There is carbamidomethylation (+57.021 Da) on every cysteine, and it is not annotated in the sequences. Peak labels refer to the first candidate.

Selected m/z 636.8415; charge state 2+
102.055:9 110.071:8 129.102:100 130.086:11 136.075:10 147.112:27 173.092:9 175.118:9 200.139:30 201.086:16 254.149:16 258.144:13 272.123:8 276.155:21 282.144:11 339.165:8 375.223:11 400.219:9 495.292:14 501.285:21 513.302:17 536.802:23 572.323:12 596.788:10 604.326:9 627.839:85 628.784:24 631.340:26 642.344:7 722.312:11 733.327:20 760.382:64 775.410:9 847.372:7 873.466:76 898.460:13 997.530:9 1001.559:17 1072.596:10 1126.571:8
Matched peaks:
147.112: y(1) +K
276.155: y(2) +E
375.223: y(3) +V
631.340: y(6) +GAQ
760.382: y(7) +E
873.466: y(8) +I
1001.559: y(9) +K
501.285: y(9)^2
1072.596: y(10) +A
536.802: y(10)^2
572.323: y(11)^2 +A
201.086: b(2) +EA
272.123: b(3) +A
400.219: b(4) +K
513.302: b(5) +I
642.344: b(6) +E
898.460: b(9) +GAQ
997.530: b(10) +V
1126.571: b(11) +E
129.102: y(1)-18
130.086: y(1)-17
258.144: y(2)-18
495.292: b(5)-18
102.055: a(1)
173.092: a(2)
627.839: p-18^2
200.139: internal AK
Shortlist:
1) EAAKIEGAQVEK (99%)
Chemical formula: C54H93N15O20
Error: -2.9 ppm
Explained intensity: 81%
Bonds covered: 9 of 11
Observed mass: 1271.668 Da
Specificity: one end was not made by the enzyme
Order taken from the database: G7-Q9

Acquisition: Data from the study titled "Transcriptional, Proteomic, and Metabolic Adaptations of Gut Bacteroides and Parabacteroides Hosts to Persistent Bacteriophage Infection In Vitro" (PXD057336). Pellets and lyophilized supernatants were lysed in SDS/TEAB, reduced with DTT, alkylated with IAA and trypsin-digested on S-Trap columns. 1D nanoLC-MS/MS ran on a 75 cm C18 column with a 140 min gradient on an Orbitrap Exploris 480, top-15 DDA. Proteolysis was carried out with trypsin. Acquisition: HCD on Orbitrap Exploris 480.